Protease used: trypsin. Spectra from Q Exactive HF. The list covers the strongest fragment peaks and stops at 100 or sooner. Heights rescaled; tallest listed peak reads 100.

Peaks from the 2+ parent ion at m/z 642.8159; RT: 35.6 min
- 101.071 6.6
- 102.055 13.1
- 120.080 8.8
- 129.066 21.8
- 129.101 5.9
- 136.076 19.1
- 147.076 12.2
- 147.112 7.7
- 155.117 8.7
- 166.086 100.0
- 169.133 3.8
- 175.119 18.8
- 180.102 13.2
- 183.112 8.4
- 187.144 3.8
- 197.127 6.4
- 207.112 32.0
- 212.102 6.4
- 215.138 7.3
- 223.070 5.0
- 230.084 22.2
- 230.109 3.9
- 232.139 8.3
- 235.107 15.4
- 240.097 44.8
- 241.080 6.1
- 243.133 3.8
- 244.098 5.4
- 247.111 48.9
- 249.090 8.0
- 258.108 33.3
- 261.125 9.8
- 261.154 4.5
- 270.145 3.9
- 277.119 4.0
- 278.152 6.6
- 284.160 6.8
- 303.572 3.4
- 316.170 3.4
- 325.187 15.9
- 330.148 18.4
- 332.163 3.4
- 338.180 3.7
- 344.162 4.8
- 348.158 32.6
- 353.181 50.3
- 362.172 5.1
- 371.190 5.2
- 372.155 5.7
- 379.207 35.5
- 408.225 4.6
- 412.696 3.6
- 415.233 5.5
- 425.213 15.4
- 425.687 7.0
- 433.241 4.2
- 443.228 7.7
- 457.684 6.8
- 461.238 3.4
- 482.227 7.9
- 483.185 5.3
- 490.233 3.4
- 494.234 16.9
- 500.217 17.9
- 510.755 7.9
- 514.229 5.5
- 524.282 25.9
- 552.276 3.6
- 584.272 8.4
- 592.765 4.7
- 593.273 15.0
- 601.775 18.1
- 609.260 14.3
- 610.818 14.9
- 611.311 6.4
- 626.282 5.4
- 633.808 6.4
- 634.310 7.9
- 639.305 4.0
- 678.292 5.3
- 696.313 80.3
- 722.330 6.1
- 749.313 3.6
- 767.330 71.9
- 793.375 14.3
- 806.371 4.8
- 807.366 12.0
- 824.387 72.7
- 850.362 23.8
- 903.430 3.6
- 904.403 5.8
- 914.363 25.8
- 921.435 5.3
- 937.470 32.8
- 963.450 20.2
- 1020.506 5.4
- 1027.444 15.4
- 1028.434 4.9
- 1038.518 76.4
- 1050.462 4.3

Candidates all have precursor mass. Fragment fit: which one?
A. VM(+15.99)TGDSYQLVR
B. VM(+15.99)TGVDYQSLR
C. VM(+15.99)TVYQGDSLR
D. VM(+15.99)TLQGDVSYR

D
Count the b and y ions that match: 6 for A, 6 for B, 7 for C and 13 for D.

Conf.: almost certain, 99%
Explained peaks:
imm. Q	101.071
imm. Y	136.076
y1+	175.119
b2-CH4SO+	183.112
b2+	247.111
b3-CH4SO+	284.160
b3-H2O+	330.148
y2+	338.180
int. M(+15.99)TL-H2O	344.162
b3+	348.158
int. M(+15.99)TL	362.172
y7++	412.696
y3+	425.213
b4-H2O+	443.228
b4+	461.238
int. M(+15.99)TLQ	490.233
y9-H2O++	510.755
y4+	524.282
y10-H2O++	584.272
y10++	593.273
precursor-CH4SO++	610.818
precursor-H2O++	633.808
precursor-NH3++	634.310
y5+	639.305
y7-H2O+	806.371
y7-NH3+	807.366
y7+	824.387
y8+	937.470
y9-H2O+	1020.506
y9+	1038.518